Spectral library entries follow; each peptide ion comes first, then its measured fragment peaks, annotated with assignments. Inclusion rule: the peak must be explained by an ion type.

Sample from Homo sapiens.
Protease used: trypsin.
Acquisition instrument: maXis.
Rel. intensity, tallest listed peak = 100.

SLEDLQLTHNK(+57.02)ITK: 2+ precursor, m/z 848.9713
(248.162, 31) y2+
(361.249, 35) y3+
(445.188, 53) b4+
(546.366, 78) y4+
(558.275, 48) b5+
(626.882, 22) y10++
(660.403, 43) y5+
(668.327, 33) b6-H2O+
(675.375, 20) y11-H2O++
(684.384, 23) y11++
(725.400, 31) b12++
(797.478, 59) y6+
(799.426, 25) b7+
(839.960, 20) precursor-H2O++
(840.456, 44) precursor-NH3++
(898.511, 100) y7+
(1011.608, 36) y8+
(1122.646, 19) y9-NH3+
(1139.636, 46) y9+
(1367.758, 28) y11+
(1532.802, 49) b13-H2O+
Assignment confidence: 90%

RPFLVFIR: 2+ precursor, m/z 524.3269
(514.312, 1) b4+
(515.322, 4) precursor-H2O++
(534.335, 1) y4+
(613.384, 5) b5+
(647.425, 2) y5+
(732.452, 3) a6+
(760.451, 6) b6+
(845.541, 4) a7+
(873.533, 5) b7+
(891.545, 6) y7+
(1047.648, 100) precursor+
Assignment confidence: 99%

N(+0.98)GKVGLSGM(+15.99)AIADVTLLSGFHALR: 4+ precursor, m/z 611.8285
(300.153, 11) int. IAD
(359.242, 7) y3+
(523.276, 9) b11++
(549.298, 14) y10-NH3++
(557.828, 9) y10++
(570.320, 7) b6+
(643.363, 8) y5+
(696.368, 33) b8-H2O+
(700.389, 23) y6+
(707.366, 8) b15-H2O++
(714.372, 43) b8+
(787.426, 100) y7+
(861.407, 44) b9+
(900.508, 49) y8+
(966.491, 7) b20-NH3++
(1013.590, 40) y9+
(1114.634, 43) y10+
(1167.600, 7) b13-CH4SO+
(1213.704, 36) y11+
(1399.769, 10) y13+
Assignment confidence: 90%

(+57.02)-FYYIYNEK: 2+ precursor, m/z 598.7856
(276.160, 2) y2+
(340.168, 36) a2+
(368.163, 8) b2+
(373.165, 4) y3-NH3+
(390.200, 22) y3+
(520.245, 7) int. IYNE
(531.224, 5) b3+
(535.253, 3) y4-H2O+
(553.260, 69) y4+
(644.319, 7) b4+
(666.349, 27) y5+
(812.373, 6) y6-NH3+
(829.407, 100) y6+
(992.472, 25) y7+
Assignment confidence: 85%